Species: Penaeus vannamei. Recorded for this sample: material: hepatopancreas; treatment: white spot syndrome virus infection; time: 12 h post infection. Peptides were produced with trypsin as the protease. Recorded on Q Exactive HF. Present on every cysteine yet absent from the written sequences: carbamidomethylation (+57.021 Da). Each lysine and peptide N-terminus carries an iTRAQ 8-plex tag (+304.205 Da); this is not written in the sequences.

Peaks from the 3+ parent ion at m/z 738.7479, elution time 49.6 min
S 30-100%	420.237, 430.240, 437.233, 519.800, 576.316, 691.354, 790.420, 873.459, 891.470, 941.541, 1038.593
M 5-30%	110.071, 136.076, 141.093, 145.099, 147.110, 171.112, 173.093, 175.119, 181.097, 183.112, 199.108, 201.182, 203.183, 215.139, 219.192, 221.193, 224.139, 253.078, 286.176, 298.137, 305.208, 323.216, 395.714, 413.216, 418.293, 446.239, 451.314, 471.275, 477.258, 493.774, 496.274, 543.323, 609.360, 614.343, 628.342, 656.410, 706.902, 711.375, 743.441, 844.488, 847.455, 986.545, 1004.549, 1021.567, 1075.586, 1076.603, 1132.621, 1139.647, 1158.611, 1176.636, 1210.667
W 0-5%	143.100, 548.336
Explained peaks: 171.112 -> int TP-CO, 173.093 -> int AT, 175.119 -> y1, 181.097 -> int TP-H2O, 199.108 -> int TP, 215.139 -> int TL, 286.176 -> int TLA, 413.216 -> y4-NH3, 420.237 -> b1, 430.240 -> y4, 471.275 -> y9²⁺, 477.258 -> b2, 496.274 -> int PPTSL, 519.800 -> y10²⁺, 543.323 -> y5, 548.336 -> a3, 609.360 -> int PPTSLL, 656.410 -> y6, 691.354 -> b4, 743.441 -> y7, 790.420 -> b5, 844.488 -> y8, 873.459 -> b6-H2O, 891.470 -> b6, 941.541 -> y9, 986.545 -> b7-H2O, 1004.549 -> b7, 1021.567 -> y10-NH3, 1038.593 -> y10, 1075.586 -> b8, 1139.647 -> y11, 1158.611 -> b9-H2O, 1176.636 -> b9, 1210.667 -> y12
Assignment: DGVDVTLATPPTSLLPSAR
Conf.: 99%
Modified residues: only the fixed ones
Calculated monoisotopic mass: 2213.2210 Da
Mass error: +0.4 ppm
Explained intensity: 70%